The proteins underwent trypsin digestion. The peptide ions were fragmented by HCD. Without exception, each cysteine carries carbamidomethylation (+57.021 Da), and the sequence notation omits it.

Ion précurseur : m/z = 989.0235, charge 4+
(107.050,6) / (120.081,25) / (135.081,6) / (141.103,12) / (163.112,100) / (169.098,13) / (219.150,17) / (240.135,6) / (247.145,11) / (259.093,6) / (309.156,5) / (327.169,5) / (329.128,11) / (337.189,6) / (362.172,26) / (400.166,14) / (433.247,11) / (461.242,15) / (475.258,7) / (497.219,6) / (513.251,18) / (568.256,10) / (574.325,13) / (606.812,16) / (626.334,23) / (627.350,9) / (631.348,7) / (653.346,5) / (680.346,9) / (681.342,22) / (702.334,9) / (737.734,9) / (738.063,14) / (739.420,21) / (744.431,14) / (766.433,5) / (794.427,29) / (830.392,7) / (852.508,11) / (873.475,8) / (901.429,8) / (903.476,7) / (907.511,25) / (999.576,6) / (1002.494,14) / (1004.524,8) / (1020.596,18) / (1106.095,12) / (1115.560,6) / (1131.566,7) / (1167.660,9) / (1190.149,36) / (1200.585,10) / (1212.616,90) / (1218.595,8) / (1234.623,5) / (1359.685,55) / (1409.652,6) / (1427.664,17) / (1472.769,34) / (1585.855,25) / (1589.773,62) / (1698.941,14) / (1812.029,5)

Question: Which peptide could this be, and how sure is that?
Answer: FVDVLGLEEESLGSVPAPACALLLLFPLTAQHENFR
Confidence in the match: high, 90%

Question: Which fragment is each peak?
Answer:
* 120.081 = immonium F
* 141.103 = int(PA-CO)
* 169.098 = int(PA)
* 219.150 = a2
* 240.135 = int(APA)
* 247.145 = b2
* 259.093 = int(EE)
* 329.128 = int(PAC)
* 337.189 = int(PAPA)
* 362.172 = b3
* 400.166 = int(APAC)
* 433.247 = a4
* 461.242 = b4
* 497.219 = int(PAPAC)
* 513.251 = int(PACAL)
* 568.256 = int(PAPACA)
* 574.325 = b5
* 606.812 = y10++
* 626.334 = int(PACALL)
* 631.348 = b6
* 680.346 = y11++
* 702.334 = y5
* 737.734 = y19+++
* 738.063 = y19+++ M+1
* 744.431 = b7
* 830.392 = y6
* 873.475 = b8
* 901.429 = y7
* 1106.095 = y19++
* 1115.560 = y9
* 1131.566 = b10
* 1190.149 = y21++
* 1200.585 = b11-H2O
* 1212.616 = y10
* 1218.595 = b11
* 1359.685 = y11
* 1472.769 = y12
* 1585.855 = y13
* 1698.941 = y14
* 1812.029 = y15

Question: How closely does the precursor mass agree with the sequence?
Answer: The m/z calculates to 989.0184, so the error is +5.2 ppm.

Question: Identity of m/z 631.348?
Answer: The signal at m/z 631.348 is annotated b6: the first 6 residues (FVDVLG), charge 1+.

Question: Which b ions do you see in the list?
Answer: b2, b3, b4, b5, b6, b7, b8, b10 and b11.